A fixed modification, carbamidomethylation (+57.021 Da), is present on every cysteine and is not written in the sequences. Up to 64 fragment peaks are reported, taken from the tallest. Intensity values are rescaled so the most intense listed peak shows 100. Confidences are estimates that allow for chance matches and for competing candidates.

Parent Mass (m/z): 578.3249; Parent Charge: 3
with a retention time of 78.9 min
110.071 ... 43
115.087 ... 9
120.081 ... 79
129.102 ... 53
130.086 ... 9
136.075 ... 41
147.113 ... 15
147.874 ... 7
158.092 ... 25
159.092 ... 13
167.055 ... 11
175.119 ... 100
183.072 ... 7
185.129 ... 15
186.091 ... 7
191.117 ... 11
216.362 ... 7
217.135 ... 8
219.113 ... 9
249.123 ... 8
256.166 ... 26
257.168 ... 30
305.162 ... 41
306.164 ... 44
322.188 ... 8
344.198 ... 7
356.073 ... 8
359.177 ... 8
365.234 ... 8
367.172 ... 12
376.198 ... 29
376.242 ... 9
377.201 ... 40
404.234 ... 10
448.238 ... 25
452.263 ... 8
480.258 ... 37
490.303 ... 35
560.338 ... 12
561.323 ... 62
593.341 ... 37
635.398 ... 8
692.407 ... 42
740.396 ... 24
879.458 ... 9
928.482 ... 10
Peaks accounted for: 110.071 [H immonium]; 120.081 [F immonium]; 129.102 [y1-H2O+]; 130.086 [y1-NH3+]; 136.075 [Y immonium]; 147.113 [y1+]; 322.188 [int(AHI)]; 344.198 [int(PFV)]; 367.172 [b4+]; 452.263 [a5+]; 480.258 [b5+]; 490.303 [y4+]; 593.341 [b6+]; 692.407 [b7+]; 740.396 [y6+]; 928.482 [y8+]
Sequence: ASAHIIVLSTYSPFVK
Probability correct: 99%
Modified residues: none
Calculated mass: 1731.9560 Da
Precursor error: -1.8 ppm
Bond coverage: 8 of 15
Species: Solanum lycopersicum
Measured neutral mass: 1731.953 Da
Order not shown by the fragments: A1-H4, S9-T10, Y11-S12, P13-V15

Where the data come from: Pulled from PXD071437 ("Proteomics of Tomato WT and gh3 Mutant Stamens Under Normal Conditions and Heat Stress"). The analysed material came from Solanum lycopersicum. Sample details: strain: Micro-Tom; material: stamens from 10 mm floral buds. The sample was digested using trypsin. The instrument in this experiment was Q Exactive.